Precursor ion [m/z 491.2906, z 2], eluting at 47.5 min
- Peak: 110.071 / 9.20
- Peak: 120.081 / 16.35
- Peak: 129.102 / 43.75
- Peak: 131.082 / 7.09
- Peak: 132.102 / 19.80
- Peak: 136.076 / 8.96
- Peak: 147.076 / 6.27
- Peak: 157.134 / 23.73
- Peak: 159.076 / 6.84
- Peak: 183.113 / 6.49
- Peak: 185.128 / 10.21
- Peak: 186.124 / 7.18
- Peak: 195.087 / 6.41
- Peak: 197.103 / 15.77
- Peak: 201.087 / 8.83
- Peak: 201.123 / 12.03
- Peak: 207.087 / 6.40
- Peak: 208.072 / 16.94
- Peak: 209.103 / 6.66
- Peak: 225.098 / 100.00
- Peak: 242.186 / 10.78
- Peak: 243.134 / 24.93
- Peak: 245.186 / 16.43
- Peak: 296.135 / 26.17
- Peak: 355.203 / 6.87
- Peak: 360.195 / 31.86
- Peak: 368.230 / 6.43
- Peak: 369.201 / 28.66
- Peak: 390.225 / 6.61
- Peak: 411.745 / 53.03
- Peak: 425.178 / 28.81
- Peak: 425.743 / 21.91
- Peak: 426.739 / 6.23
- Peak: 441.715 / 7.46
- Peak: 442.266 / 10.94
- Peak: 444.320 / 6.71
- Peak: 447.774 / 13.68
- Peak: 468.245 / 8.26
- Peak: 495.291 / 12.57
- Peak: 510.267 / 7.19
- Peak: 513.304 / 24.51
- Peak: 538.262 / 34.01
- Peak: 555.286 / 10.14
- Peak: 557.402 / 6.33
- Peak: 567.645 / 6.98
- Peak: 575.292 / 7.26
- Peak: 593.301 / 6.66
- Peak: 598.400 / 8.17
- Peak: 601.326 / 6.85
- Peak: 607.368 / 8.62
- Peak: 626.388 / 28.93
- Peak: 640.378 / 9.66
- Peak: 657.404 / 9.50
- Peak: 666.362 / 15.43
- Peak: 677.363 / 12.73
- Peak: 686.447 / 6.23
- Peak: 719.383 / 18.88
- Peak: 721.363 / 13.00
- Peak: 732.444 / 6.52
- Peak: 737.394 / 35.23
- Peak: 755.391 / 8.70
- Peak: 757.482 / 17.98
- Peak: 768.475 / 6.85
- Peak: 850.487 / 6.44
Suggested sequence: SHAEIKAII
Confidence: high, 99%
PTMs: none
Calculated monoisotopic mass: 980.5655 Da
Error: +1.2 ppm
Intensity explained: 57%
Species: Homo sapiens
Measured neutral mass: 980.567 Da
Interpreted peaks: 110.07 (immonium H); 132.10 (y1); 157.13 (int. AI-CO); 185.13 (int. AI); 197.10 (a2); 201.09 (int. AE); 207.09 (b2-H2O); 209.10 (int. HA); 225.10 (b2); 242.19 (int. IK); 243.13 (int. EI); 245.19 (y2); 296.14 (b3); 360.20 (b7-H2O++); 369.20 (b7++); 425.18 (b4); 425.74 (b8++); 442.27 (int. AEIK); 444.32 (y4); 447.77 (y8++); 510.27 (a5); 538.26 (b5); 557.40 (y5); 666.36 (b6); 686.45 (y6); 719.38 (b7-H2O); 737.39 (b7); 757.48 (y7)

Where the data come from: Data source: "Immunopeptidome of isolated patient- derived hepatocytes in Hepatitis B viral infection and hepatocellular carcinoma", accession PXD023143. The biological material was derived from Homo sapiens. Sample details: extract: HLA-I bound peptides (immunoprecipitation). Undigested sample; no protease applied. Precursors were fragmented using HCD; instrument: Orbitrap Fusion Lumos.